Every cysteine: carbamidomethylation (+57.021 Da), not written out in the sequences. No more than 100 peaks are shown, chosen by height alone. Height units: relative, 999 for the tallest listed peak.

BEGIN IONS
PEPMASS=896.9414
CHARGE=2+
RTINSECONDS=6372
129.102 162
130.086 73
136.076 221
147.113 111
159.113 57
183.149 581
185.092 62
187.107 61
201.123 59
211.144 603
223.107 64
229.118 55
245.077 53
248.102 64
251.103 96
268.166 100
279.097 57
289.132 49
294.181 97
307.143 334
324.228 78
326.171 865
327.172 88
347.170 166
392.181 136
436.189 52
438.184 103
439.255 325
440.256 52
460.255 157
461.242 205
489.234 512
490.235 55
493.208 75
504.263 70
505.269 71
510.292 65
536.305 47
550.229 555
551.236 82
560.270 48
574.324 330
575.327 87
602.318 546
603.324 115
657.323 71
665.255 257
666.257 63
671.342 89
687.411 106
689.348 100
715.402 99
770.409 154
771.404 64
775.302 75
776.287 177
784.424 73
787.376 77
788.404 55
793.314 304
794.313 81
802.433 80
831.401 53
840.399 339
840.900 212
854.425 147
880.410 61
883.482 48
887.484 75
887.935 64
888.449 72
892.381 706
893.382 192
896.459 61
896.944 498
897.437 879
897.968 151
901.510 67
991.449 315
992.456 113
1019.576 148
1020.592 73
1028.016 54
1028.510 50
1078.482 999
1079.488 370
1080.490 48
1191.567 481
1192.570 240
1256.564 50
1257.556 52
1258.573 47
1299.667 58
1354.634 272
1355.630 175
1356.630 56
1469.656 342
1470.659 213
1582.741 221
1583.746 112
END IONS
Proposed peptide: IPLDYLSVVQDGGECK [99%]
Modified residues: only the fixed ones; Monoisotopic mass: 1791.8713 Da; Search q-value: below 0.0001; Order taken from the database: none
Fragment assignments: {"147.113": "y1", "307.143": "y2", "436.189": "y3", "493.208": "y4", "550.229": "y5", "665.255": "y6", "793.314": "y7", "892.381": "y8", "991.449": "y9", "1078.482": "y10", "1191.567": "y11", "1354.634": "y12", "1469.656": "y13", "1582.741": "y14", "840.399": "y15 2+", "211.144": "b2", "324.228": "b3", "439.255": "b4", "602.318": "b5", "715.402": "b6", "802.433": "b7", "901.510": "b8", "129.102": "y1-H2O", "130.086": "y1-NH3", "289.132": "y2-H2O", "775.302": "y7-H2O", "776.287": "y7-NH3", "438.184": "y8-NH3 2+", "831.401": "y15-H2O 2+", "784.424": "b7-H2O", "183.149": "a2", "574.324": "a5", "687.411": "a6", "887.935": "p-H2O 2+", "896.944": "p 2+", "159.113": "int SV-CO", "187.107": "int SV", "201.123": "int LS", "229.118": "int LD", "251.103": "int DY-CO", "279.097": "int DY", "326.171": "int PLD", "392.181": "int LDY", "489.234": "int PLDY", "505.269": "int LDYL", "689.348": "int PLDYLS", "136.076": "Imm-Y", "327.172": "int PLD isotope", "440.256": "b4 isotope", "490.235": "int PLDY isotope", "551.236": "y5 isotope", "575.327": "a5 isotope", "603.324": "b5 isotope", "666.257": "y6 isotope", "794.313": "y7 isotope", "840.900": "y15 2+ isotope", "893.382": "y8 isotope", "992.456": "y9 isotope", "1079.488": "y10 isotope", "1080.490": "y10 2nd isotope", "1192.570": "y11 isotope", "1355.630": "y12 isotope", "1356.630": "y12 2nd isotope", "1470.659": "y13 isotope", "1583.746": "y14 isotope"}

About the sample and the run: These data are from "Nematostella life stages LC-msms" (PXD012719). Species of origin: Nematostella vectensis. Proteins were proteolysed with trypsin. Mass spectrometer Q Exactive, fragmentation HCD.